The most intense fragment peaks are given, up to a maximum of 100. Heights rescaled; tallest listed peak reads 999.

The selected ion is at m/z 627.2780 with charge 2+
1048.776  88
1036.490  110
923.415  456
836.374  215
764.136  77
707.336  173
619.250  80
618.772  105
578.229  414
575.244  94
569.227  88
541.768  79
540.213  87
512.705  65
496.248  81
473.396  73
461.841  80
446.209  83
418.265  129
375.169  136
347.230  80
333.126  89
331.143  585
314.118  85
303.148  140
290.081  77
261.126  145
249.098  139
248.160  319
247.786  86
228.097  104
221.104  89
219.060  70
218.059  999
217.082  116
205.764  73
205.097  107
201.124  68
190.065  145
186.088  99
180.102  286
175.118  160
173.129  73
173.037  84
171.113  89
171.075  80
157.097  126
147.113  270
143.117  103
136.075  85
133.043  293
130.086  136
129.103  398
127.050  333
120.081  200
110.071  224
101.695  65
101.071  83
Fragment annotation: 147.113 [y1]; 248.160 [y2]; 347.230 [y3]; 418.265 [y4]; 707.336 [y6]; 836.374 [y7]; 923.415 [y8]; 1036.490 [y9]; 218.059 [b2]; 331.143 [b3]; 129.103 [y1-H2O]; 130.086 [y1-NH3]; 133.043 [a1]; 190.065 [a2]; 303.148 [a3]; 618.772 [precursor-NH3 2+]; 143.117 [internal-GL-CO]; 171.113 [internal-GL]; 173.129 [internal-LS-CO]; 201.124 [internal-LS]; 217.082 [internal-SE]; 290.081 [internal-EC[+57.0215]]; 219.060 [b2 iso1]
Top hit: C[+57.0215]GLSEEC[+57.0215]AVTK, very high, 99%
PTMs: carbamidomethylation on C1 and carbamidomethylation on C7; Theoretical neutral mass: 1252.5428 Da; Precursor mass error: -1.1 ppm; Intensity explained: 55%; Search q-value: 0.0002; Protein match: Myosin binding protein H-like isoform X1 (LOC100194559, A0ABM3DQ81); Residues: 387-397; Residues whose order the peaks leave open: C1-G2, E6-C7

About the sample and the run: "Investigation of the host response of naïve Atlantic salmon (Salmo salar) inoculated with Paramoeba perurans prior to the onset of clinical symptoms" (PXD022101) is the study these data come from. The origin of the sample is Salmo salar. Experimental condition: material: blood serum. Protein digestion was performed with trypsin. For these measurements the instrument was Q Exactive and fragmentation was done by HCD.